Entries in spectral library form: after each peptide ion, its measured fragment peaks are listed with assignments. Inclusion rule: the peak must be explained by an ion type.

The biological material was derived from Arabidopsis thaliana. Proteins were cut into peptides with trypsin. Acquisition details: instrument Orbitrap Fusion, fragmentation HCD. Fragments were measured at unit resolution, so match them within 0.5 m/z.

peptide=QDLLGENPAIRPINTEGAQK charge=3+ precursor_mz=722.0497
216.03	5	a2
226.16	8	b2-H2O
244.09	22	b2
257.12	4	y2-H2O
275.21	4	y2
357.22	20	b3
358.17	6	b3 iso1
403.23	7	y4
452.32	3	b4-H2O
470.23	3	b4
557.33	3	y10 2+
698.19	37	y13 2+
716.49	84	prec-H2O 3+
754.85	17	y14 2+
819.51	8	y15 2+
848.17	100	y16 2+
849.51	9	b8-H2O
904.49	25	y17 2+
961.35	28	y18 2+
1018.52	5	y19 2+
1113.59	3	y10
1226.62	3	y11
Confidence: near certain, 99%

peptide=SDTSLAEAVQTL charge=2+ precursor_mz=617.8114
203.02	35	b2
233.18	100	y2
286.06	20	b3-H2O
304.05	29	b3
343.24	66	y3-H2O
361.23	24	y3
373.21	37	b4-H2O
476.32	15	a5
486.25	24	b5-H2O
504.19	17	b5
557.23	16	b6-H2O
704.30	11	b7
757.36	25	b8-H2O
758.38	13	b8-H2O iso1
775.42	26	b8
856.49	15	b9-H2O
874.41	14	b9
Confidence: near certain, 99%

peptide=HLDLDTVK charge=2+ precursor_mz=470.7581
223.18	93	a2
246.17	38	y2
251.12	100	b2
347.28	39	y3
366.16	27	b3
445.23	25	y4-NH3
479.26	16	b4
575.37	27	y5
594.35	74	b5
595.40	33	b5 iso1
673.35	11	y6-NH3
677.31	58	b6-H2O
678.46	28	b6-H2O iso1
690.37	69	y6
691.33	30	y6 iso1
695.35	57	b6
696.29	29	b6 iso1
776.39	45	b7-H2O
777.43	21	b7-H2O iso1
785.48	11	y7-H2O
794.43	16	b7
803.45	73	y7
804.41	26	y7 iso1
Confidence: near certain, 99%